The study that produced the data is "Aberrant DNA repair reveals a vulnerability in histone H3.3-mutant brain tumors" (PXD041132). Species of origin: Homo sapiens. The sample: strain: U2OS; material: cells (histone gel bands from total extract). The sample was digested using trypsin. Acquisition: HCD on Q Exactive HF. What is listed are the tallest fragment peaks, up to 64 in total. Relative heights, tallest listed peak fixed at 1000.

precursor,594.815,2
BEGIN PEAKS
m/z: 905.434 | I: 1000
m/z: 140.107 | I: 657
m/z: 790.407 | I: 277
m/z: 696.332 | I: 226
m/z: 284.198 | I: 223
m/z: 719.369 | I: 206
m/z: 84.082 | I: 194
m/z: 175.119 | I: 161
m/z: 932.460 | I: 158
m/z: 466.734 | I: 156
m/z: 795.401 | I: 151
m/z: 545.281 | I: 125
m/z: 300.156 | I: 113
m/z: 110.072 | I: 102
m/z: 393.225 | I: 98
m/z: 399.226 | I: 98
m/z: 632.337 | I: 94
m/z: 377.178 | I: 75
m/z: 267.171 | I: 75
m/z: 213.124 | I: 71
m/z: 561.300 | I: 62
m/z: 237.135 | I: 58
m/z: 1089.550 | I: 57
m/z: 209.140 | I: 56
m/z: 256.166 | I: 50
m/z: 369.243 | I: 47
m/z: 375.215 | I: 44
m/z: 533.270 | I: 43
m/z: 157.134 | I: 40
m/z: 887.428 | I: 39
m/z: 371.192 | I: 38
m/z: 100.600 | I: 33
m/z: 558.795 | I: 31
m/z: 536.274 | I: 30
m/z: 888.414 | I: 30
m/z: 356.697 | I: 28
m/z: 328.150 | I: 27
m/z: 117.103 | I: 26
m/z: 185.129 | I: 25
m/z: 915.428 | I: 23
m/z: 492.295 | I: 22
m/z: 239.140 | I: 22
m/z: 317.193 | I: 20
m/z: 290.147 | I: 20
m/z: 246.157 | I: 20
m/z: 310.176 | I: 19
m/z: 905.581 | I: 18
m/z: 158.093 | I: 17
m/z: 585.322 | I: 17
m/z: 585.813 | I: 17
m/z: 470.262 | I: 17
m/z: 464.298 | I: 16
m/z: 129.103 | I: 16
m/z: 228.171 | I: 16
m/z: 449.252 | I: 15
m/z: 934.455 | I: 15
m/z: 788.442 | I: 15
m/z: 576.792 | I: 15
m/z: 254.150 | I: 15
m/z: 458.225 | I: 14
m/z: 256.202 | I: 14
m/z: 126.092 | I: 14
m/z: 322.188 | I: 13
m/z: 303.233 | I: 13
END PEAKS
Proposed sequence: VK[+56.0262]DASAK[+56.0262]SDR (probable, 90%)
Modifications: propionylation on K2 and propionylation on K7
Chemical formula: C49H85N15O19
Intensity explained: 53%
Backbone bonds with an ion: 9 of 9
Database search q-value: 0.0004
Protein's organism: Homo sapiens
Precursor neutral mass: 1187.615 Da
Residues the ladder does not order: none
Fragment annotation:
905.43 → y8
790.41 → y7
284.20 → b2
719.37 → y6
175.12 → y1
545.28 → y9^2+
300.16 → internal K[+56.0262]D
399.23 → b3
632.34 → y5
377.18 → y3
267.17 → b2-NH3
561.30 → y4
1089.55 → y9
256.17 → internal AK[+56.0262]
887.43 → y8-H2O
371.19 → internal K[+56.0262]DA
536.27 → y9-H2O^2+
888.41 → y8-NH3
290.15 → y2
158.09 → y1-NH3
585.81 → precursor-H2O^2+
470.26 → b4
228.17 → internal AK[+56.0262]-CO
458.23 → internal K[+56.0262]DAS
256.20 → a2